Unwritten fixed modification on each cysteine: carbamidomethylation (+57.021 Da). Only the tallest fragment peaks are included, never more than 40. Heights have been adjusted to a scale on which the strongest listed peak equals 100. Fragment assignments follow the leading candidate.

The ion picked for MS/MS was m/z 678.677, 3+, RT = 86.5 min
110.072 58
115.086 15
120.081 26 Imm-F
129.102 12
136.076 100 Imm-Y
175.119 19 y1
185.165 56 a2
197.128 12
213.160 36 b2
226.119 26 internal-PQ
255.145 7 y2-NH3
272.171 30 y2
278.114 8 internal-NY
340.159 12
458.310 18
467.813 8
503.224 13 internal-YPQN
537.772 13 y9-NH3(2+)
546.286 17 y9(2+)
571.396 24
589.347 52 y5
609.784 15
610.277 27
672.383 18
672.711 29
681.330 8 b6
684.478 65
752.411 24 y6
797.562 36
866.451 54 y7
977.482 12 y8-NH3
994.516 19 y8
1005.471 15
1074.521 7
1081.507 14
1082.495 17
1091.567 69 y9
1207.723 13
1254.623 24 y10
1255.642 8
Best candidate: VLYSSMVYPQNYGFIPR, very high
PTMs: none; Formula: C96H140N22O25S; Matched intensity: 59%; Backbone bonds with an ion: 10 of 16; Taxon: Solanum lycopersicum; Residues whose order the peaks leave open: V1-L2, Y3-M6, G13-I15

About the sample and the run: This sample is of Solanum lycopersicum origin. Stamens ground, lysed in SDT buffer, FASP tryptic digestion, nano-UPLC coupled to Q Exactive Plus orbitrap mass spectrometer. The sample: strain: Micro-Tom; material: stamens from 10 mm floral buds. The sample was digested using trypsin.